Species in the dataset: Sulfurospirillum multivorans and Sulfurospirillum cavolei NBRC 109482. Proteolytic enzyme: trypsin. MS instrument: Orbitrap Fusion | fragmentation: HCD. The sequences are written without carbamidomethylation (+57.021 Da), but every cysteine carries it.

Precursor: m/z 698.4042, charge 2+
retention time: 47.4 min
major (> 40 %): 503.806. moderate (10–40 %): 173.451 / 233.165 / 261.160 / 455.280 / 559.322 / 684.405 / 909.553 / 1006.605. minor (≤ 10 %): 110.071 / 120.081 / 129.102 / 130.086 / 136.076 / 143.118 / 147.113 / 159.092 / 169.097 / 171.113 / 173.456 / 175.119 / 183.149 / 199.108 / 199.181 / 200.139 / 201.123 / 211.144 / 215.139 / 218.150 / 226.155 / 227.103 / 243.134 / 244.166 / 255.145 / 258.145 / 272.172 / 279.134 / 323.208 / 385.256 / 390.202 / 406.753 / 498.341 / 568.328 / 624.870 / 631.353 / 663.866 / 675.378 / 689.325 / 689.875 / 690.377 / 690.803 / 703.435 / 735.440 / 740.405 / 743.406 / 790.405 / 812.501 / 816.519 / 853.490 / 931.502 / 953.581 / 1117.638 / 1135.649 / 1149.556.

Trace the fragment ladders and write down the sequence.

From precursor m/z 698.4042 and charge 2+, the neutral mass comes to 1394.794 Da.

y series from the C-terminal end, starting value H2O + H+ (19.018):
y1 175.119: +156.101 = R
y2 272.172: +97.053 = P
y3 385.256: +113.084 = L/I
y4 498.341: +113.085 = L/I
y ion 684.405: +186.064 = perhaps W, or A + D, or E + G (order unknown)
y ion 812.501: +128.096 = K
y ion 909.553: +97.052 = P
y ion 1006.605: +97.052 = P
y ion 1135.649: +129.044 = E
Step from the last y ion to MH+: 260.15 = perhaps F + L/I (order unknown)

Stepping through the b ions from the N-terminus, beginning from a proton (1.007):
b2 261.160: +260.153 = perhaps F + L/I (order unknown)
b3 390.202: +129.042 = E

Sequence with mass gaps: [260.153 Da]EPPK[186.064 Da]LLPR. Leu and Ile weigh the same, so both are written L.

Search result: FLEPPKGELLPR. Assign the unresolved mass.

260.153: FL, 260.152 by calculation
186.064: GE, 186.064 by calculation
The peptide's calculated mass is 1394.792 Da.

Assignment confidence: 0.99
Ion assignments: imm. F = 120.08, y1+ = 175.12, internal LP-CO = 183.15, internal EP-CO = 199.11, internal LP = 211.14, internal LE-CO = 215.14, internal PK = 226.16, internal EP = 227.10, a2+ = 233.17, internal LE = 243.13, y2-NH3+ = 255.15, b2+ = 261.16, y2+ = 272.17, internal PPK = 323.21, y3+ = 385.26, b3+ = 390.20, y7++ = 406.75, y8++ = 455.28, y4+ = 498.34, y9++ = 503.81, y10-H2O++ = 559.32, y10++ = 568.33, y11++ = 624.87, y6+ = 684.41, y7+ = 812.50, y8+ = 909.55, y9+ = 1006.61, y10-H2O+ = 1117.64, y10+ = 1135.65